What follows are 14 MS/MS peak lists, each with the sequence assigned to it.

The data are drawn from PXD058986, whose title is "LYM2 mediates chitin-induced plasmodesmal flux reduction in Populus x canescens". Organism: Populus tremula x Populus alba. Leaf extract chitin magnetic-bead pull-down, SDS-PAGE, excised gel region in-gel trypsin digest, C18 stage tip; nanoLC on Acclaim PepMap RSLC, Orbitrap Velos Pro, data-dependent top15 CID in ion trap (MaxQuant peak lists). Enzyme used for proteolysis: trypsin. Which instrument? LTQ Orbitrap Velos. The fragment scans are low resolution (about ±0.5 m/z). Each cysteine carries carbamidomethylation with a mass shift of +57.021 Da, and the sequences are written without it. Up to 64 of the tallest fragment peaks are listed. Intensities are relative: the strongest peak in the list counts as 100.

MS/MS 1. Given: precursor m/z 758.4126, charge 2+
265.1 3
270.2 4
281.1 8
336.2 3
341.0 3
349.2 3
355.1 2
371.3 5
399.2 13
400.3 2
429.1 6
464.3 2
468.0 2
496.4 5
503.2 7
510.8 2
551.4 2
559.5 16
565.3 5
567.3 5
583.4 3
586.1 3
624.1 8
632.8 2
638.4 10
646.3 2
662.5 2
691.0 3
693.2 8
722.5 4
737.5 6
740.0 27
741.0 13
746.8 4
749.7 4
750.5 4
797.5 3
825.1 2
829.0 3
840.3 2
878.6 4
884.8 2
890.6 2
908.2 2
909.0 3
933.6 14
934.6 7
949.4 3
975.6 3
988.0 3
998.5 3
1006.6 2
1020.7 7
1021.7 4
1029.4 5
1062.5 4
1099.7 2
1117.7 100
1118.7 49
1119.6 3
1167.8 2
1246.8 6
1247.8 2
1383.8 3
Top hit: LGVEPSPVVAAFSSR (prob. 99%)
Calculated monoisotopic mass: 1514.8093 Da
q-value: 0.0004
What each peak is:
349.2: y3
567.3: y5
638.4: y6
737.5: y7
933.6: y9
1117.7: y11
559.5: y11^2
1246.8: y12
624.1: y12^2
270.2: b3
399.2: b4
583.4: b6
878.6: b9
1167.8: b12
1099.7: y11-H2O
693.2: y14-H2O^2
565.3: b6-H2O
662.5: b7-H2O
371.3: a4
400.3: b4 isotope
934.6: y9 isotope
1118.7: y11 isotope
1247.8: y12 isotope

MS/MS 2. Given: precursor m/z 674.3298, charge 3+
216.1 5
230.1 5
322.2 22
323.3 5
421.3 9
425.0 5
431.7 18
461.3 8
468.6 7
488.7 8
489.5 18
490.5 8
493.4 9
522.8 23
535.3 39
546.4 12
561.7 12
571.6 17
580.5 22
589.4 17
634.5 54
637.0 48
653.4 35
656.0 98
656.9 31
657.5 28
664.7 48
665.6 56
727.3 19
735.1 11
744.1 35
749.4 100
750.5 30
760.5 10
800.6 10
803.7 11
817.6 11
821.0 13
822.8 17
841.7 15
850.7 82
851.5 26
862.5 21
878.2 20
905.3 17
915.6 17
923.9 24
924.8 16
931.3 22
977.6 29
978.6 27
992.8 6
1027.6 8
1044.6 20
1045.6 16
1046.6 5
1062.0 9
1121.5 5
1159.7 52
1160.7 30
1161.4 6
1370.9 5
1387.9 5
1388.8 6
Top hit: IVDQCSNGGLDLDVNVFR (prob. 99%)
Calculated monoisotopic mass: 2019.9684 Da
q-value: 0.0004
What each peak is:
322.2: y2
421.3: y3
535.3: y4
634.5: y5
749.4: y6
862.5: y7
431.7: y7^2
977.6: y8
489.5: y8^2
905.3: y16^2
817.6: b7
931.3: b9
1044.6: b10
522.8: b10^2
1159.7: b11
580.5: b11^2
637.0: b12^2
744.1: b14^2
850.7: b16^2
923.9: b17^2
1388.8: y13-NH3
1027.6: b10-NH3
571.6: b11-H2O^2
735.1: b14-H2O^2
750.5: y6 isotope
1045.6: b10 isotope
1160.7: b11 isotope

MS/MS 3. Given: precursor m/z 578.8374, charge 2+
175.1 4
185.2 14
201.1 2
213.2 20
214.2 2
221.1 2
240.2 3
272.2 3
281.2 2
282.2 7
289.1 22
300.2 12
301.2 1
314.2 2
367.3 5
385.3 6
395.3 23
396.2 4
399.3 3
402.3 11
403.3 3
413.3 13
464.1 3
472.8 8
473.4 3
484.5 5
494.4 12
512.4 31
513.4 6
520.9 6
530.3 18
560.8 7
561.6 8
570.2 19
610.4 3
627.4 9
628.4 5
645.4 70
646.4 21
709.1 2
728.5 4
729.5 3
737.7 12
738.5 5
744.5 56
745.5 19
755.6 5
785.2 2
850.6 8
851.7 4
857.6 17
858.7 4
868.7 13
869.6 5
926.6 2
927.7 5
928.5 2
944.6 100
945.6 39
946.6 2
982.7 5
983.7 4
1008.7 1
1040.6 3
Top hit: LVSLVDQLNR (prob. 99%)
Calculated monoisotopic mass: 1155.6612 Da
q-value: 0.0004
What each peak is:
175.1: y1
289.1: y2
402.3: y3
530.3: y4
645.4: y5
744.5: y6
857.6: y7
944.6: y8
472.8: y8^2
213.2: b2
300.2: b3
413.3: b4
627.4: b6
755.6: b7
868.7: b8
982.7: b9
926.6: y8-H2O
282.2: b3-H2O
395.3: b4-H2O
494.4: b5-H2O
850.6: b8-H2O
185.2: a2
512.4: b5 or y4-H2O
570.2: precursor-H2O^2
396.2: b4-H2O isotope
403.3: y3 isotope
646.4: y5 isotope
745.5: y6 isotope
851.7: b8-H2O isotope
858.7: y7 isotope
869.6: b8 isotope
945.6: y8 isotope

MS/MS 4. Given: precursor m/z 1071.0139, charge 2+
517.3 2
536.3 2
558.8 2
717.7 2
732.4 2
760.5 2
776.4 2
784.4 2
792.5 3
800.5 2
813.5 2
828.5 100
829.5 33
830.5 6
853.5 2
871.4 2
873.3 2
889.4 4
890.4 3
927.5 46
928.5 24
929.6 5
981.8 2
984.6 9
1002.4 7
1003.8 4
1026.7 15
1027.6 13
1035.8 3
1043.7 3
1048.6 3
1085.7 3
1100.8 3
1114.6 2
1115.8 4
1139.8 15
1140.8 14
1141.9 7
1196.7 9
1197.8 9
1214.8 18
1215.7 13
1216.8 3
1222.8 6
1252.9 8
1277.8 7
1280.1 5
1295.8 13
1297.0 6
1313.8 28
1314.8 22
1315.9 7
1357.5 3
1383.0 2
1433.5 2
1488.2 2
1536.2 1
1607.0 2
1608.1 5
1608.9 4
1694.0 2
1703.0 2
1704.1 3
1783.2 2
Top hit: EACSSPEGAIIVVPEYTYR (prob. 90%)
Calculated monoisotopic mass: 2140.0147 Da
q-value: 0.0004
What each peak is:
828.5: y6
927.5: y7
1026.7: y8
1139.8: y9
1252.9: y10
1607.0: y14
1694.0: y15
889.4: b9
1115.8: b11
1214.8: b12
1313.8: b13
1703.0: b16
517.3: b5-H2O
800.5: b8-H2O
871.4: b9-H2O
984.6: b10-H2O
1196.7: b12-H2O
1295.8: b13-H2O
829.5: y6 isotope
928.5: y7 isotope
1140.8: y9 isotope
1215.7: b12 isotope
1297.0: b13-H2O isotope
1314.8: b13 isotope

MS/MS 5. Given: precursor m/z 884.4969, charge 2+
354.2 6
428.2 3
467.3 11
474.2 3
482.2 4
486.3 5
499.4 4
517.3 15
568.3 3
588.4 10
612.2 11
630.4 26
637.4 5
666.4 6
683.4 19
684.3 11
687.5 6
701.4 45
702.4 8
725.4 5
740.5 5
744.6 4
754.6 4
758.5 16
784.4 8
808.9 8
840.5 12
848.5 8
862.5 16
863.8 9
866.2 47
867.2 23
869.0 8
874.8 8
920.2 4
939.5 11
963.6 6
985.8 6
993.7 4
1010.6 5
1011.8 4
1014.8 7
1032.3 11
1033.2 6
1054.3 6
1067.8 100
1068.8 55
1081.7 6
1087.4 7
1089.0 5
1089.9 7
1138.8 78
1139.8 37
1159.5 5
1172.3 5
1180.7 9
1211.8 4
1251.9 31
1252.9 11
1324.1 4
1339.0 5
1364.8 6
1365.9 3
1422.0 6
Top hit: DSQDALAPLVAVALGLSK (prob. 99%)
Calculated monoisotopic mass: 1766.9778 Da
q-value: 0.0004
What each peak is:
588.4: y6
687.5: y7
758.5: y8
1067.8: y11
1138.8: y12
1251.9: y13
517.3: b5
630.4: b6
701.4: b7
1010.6: b10
1081.7: b11
1180.7: b12
1364.8: b14
740.5: y8-H2O
840.5: y9-NH3
428.2: b4-H2O
612.2: b6-H2O
683.4: b7-H2O
993.7: b10-NH3
702.4: b7 isotope
1068.8: y11 isotope
1139.8: y12 isotope
1252.9: y13 isotope
1365.9: b14 isotope

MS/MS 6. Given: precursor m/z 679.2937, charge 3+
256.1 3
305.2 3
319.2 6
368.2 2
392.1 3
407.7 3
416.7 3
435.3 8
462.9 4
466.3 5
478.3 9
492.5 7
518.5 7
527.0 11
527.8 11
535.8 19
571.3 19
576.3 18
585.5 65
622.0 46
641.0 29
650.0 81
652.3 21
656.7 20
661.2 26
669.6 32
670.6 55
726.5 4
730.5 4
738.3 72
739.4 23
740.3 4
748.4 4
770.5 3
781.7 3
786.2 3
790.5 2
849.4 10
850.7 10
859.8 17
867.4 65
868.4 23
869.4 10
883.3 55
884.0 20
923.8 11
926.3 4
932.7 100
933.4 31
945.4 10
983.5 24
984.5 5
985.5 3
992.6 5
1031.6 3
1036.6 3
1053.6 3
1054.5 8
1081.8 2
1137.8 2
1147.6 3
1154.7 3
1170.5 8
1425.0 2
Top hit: TAVGPHCM(+15.99)LWEGSQM(+15.99)GDK (prob. 98%)
Calculated monoisotopic mass: 2034.8598 Da
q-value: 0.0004
What each peak is:
319.2: y3
466.3: y4
738.3: y7
867.4: y8
1053.6: y9
883.3: y15^2
932.7: y16^2
622.0: y16^3
983.5: b9
492.5: b9^2
585.5: b10^2
650.0: b11^2
786.2: b14^2
859.8: b15^2
945.4: b17^2
849.4: y8-H2O
641.0: b11-H2O^2
669.6: b12-H2O^2
850.7: b15-H2O^2
576.3: y5-H2O or b10-H2O^2
923.8: y16-H2O^2 or y16-NH3^2
739.4: y7 isotope
868.4: y8 isotope
984.5: b9 isotope

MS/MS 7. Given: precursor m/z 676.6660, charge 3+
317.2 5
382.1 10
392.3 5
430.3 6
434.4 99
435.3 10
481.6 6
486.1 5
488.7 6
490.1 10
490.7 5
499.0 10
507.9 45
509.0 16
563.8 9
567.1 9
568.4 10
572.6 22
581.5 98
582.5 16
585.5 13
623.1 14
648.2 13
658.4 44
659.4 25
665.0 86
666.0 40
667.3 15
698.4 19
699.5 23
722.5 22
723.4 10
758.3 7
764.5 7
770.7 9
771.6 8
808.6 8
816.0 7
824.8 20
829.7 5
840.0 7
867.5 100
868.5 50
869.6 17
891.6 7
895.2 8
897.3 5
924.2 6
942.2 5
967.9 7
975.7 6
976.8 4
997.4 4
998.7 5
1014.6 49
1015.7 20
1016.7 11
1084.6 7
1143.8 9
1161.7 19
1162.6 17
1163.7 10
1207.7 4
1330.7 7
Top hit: LASQNALSTQFPAFCSSAK (prob. 90%)
Calculated monoisotopic mass: 2026.9782 Da
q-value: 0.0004
What each peak is:
392.3: y4
699.5: y6
867.5: y8
434.4: y8^2
1330.7: y12
722.5: y13^2
585.5: b6
698.4: b7
1161.7: b11
581.5: b11^2
568.4: b6-NH3
572.6: b11-H2O^2
499.0: b10-H2O^2 or y9-H2O^2
507.9: y9^2 or b10^2
1014.6: y9 or b10
868.5: y8 isotope

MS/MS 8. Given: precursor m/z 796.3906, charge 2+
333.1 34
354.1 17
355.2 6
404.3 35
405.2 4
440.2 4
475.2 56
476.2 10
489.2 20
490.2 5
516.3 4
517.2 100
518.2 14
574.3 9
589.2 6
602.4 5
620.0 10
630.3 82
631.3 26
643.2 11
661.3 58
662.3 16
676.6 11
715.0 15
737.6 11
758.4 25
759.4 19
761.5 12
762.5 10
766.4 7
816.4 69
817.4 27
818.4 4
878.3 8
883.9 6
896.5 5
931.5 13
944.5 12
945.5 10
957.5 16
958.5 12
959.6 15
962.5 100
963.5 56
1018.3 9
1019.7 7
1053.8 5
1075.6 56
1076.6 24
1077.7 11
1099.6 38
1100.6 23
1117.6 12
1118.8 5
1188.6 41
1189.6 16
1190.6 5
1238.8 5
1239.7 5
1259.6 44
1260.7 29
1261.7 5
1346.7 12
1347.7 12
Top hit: (-17.03)-QELYLWDSVAASAR (prob. 99%)
Calculated monoisotopic mass: 1590.7678 Da
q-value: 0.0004
What each peak is:
333.1: y3
404.3: y4
475.2: y5
574.3: y6
661.3: y7
962.5: y9
1075.6: y10
620.0: y11^2
676.6: y12^2
354.1: b3
517.2: b4
630.3: b5
816.4: b6
931.5: b7
1018.3: b8
1117.6: b9
1188.6: b10
1259.6: b11
1346.7: b12
643.2: y7-H2O
758.4: y8-H2O
489.2: a4
602.4: a5
355.2: b3 isotope
405.2: y4 isotope
476.2: y5 isotope
518.2: b4 isotope
631.3: b5 isotope
662.3: y7 isotope
817.4: b6 isotope
963.5: y9 isotope
1076.6: y10 isotope
1189.6: b10 isotope
1260.7: b11 isotope
1347.7: b12 isotope

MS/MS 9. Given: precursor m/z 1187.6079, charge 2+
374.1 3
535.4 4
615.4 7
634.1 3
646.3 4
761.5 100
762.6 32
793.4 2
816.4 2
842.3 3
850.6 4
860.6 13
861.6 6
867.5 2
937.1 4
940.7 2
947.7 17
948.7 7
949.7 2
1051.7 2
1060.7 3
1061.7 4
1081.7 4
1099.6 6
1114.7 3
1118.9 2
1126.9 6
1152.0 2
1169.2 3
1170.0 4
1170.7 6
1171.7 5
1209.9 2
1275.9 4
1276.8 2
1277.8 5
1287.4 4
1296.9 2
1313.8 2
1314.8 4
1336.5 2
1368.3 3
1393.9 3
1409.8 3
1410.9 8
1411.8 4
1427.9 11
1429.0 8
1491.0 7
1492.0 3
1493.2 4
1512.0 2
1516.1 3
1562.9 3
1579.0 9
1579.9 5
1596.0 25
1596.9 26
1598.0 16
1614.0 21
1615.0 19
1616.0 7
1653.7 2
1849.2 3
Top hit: TFFNNLFSQSQLSVPEFLQK (prob. 90%)
Calculated monoisotopic mass: 2373.2005 Da
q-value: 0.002
What each peak is:
535.4: y4
761.5: y6
860.6: y7
947.7: y8
1060.7: y9
1275.9: y11
1491.0: y13
1099.6: b9
1314.8: b11
1427.9: b12
1614.0: b14
646.3: y5-H2O
1170.7: y10-H2O
867.5: b7-NH3
1081.7: b9-H2O
1409.8: b12-H2O
1410.9: b12-NH3
1596.0: b14-H2O
762.6: y6 isotope
861.6: y7 isotope
948.7: y8 isotope
1276.8: y11 isotope
1411.8: b12-NH3 isotope
1429.0: b12 isotope
1492.0: y13 isotope
1615.0: b14 isotope

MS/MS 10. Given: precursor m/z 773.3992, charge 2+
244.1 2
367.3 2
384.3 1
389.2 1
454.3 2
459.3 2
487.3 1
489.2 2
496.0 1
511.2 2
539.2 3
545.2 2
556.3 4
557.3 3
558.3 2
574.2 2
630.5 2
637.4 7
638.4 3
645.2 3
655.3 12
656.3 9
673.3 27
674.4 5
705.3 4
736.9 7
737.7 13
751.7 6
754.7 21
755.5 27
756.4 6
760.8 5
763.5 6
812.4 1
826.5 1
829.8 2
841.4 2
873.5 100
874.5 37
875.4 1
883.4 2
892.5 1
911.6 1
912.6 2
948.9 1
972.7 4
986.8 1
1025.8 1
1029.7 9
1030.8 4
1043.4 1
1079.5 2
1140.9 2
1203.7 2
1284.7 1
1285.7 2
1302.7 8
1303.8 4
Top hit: VSSDQGVPASFQVPK (prob. 99%)
Calculated monoisotopic mass: 1544.7835 Da
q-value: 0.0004
What each peak is:
705.3: y6
873.5: y8
972.7: y9
1029.7: y10
574.2: b6
673.3: b7
1302.7: b13
454.3: y4-NH3
556.3: b6-H2O
655.3: b7-H2O
674.4: b7 isotope
874.5: y8 isotope
1030.8: y10 isotope
1303.8: b13 isotope

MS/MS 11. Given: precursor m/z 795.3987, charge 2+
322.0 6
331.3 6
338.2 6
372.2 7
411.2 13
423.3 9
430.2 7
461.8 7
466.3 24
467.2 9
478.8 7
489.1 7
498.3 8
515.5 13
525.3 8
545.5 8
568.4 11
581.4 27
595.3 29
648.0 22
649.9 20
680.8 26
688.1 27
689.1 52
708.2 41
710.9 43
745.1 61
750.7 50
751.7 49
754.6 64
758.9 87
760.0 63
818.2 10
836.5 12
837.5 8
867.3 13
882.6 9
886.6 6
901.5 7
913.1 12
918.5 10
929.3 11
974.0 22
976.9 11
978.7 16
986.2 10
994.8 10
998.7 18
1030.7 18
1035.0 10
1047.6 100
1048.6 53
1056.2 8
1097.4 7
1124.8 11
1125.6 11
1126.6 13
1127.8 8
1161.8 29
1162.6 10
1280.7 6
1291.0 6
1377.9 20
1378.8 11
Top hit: VLSENPNQLEQYR (prob. 99%)
Calculated monoisotopic mass: 1588.7845 Da
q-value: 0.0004
What each peak is:
338.2: y2
466.3: y3
595.3: y4
708.2: y5
836.5: y6
1047.6: y8
1161.8: y9
581.4: y9^2
1377.9: y11
689.1: y11^2
754.6: b7
882.6: b8
1124.8: b10
411.2: b4-H2O
525.3: b5-H2O
515.5: y8-H2O^2 or a5
467.2: y3 isotope
837.5: y6 isotope
1048.6: y8 isotope
1162.6: y9 isotope
1378.8: y11 isotope

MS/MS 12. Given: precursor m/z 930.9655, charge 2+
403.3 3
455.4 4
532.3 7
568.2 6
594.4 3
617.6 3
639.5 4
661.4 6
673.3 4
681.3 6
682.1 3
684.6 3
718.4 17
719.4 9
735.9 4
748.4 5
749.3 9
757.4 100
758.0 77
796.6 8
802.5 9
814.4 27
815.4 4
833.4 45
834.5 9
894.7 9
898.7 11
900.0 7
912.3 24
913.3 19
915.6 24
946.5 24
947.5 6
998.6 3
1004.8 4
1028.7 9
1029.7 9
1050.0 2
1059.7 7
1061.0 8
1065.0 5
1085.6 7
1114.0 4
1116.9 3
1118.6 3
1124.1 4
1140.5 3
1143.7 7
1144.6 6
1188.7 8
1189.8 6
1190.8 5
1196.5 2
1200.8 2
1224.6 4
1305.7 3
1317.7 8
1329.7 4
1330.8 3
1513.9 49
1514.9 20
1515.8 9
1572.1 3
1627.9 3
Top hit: AYIPVEEILDGEEIDR (prob. 99%)
Calculated monoisotopic mass: 1859.9153 Da
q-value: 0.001
What each peak is:
403.3: y3
532.3: y4
661.4: y5
718.4: y6
833.4: y7
946.5: y8
1059.7: y9
1188.7: y10
1317.7: y11
1513.9: y13
757.4: y13^2
673.3: b6
802.5: b7
915.6: b8
1028.7: b9
1143.7: b10
1200.8: b11
1329.7: b12
719.4: y6 isotope
834.5: y7 isotope
947.5: y8 isotope
1144.6: b10 isotope
1189.8: y10 isotope
1330.8: b12 isotope
1514.9: y13 isotope

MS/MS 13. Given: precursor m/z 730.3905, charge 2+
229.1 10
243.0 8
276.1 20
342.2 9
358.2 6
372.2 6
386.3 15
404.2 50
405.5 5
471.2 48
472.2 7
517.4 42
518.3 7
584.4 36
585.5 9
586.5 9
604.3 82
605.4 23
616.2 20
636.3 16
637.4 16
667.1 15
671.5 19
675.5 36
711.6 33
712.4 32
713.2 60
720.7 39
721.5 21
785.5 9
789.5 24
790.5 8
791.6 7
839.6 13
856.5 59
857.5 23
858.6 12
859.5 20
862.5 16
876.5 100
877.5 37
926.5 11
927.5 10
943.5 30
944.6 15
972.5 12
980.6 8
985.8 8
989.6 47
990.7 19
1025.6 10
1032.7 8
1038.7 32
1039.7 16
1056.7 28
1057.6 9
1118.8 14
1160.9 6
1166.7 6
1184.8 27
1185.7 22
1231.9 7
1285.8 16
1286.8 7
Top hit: DILEISNASLQTR (prob. 99%)
Calculated monoisotopic mass: 1458.7678 Da
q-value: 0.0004
What each peak is:
276.1: y2
404.2: y3
517.4: y4
604.3: y5
675.5: y6
789.5: y7
876.5: y8
989.6: y9
1118.8: y10
229.1: b2
342.2: b3
471.2: b4
584.4: b5
671.5: b6
785.5: b7
856.5: b8
943.5: b9
1056.7: b10
1184.8: b11
1285.8: b12
586.5: y5-H2O
859.5: y8-NH3
972.5: y9-NH3
926.5: b9-NH3
1038.7: b10-H2O
1166.7: b11-H2O
386.3: y3-H2O or y7-H2O^2
472.2: b4 isotope
518.3: y4 isotope
585.5: b5 isotope
605.4: y5 isotope
790.5: y7 isotope
857.5: b8 isotope
877.5: y8 isotope
944.6: b9 isotope
990.7: y9 isotope
1039.7: b10-H2O isotope
1057.6: b10 isotope
1185.7: b11 isotope
1286.8: b12 isotope

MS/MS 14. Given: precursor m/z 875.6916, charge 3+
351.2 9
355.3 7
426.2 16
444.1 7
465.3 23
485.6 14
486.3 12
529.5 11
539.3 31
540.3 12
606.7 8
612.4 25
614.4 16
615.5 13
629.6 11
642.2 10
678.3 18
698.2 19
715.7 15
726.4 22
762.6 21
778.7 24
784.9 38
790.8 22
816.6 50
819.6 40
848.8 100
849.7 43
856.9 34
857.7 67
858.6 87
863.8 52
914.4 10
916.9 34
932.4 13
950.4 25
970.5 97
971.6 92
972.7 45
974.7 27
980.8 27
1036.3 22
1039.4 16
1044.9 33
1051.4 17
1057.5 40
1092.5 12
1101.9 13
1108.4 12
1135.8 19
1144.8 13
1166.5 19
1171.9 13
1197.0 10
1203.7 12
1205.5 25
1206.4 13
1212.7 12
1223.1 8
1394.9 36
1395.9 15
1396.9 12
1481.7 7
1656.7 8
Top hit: DDGSSSEGSQTDGSGNSSPFNFNFGK (prob. 99%)
Calculated monoisotopic mass: 2624.0535 Da
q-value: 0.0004
What each peak is:
351.2: y3
465.3: y4
612.4: y5
726.4: y6
970.5: y8
1057.5: y9
529.5: y9^2
974.7: y19^2
678.3: b7
950.4: b10
1051.4: b11
1166.5: b12
1481.7: b16
784.9: b17^2
444.1: b5-H2O
932.4: b10-H2O
1205.5: b13-H2O
819.6: b18-H2O^2
1039.4: y20^2 or y9-H2O
1206.4: b13-H2O isotope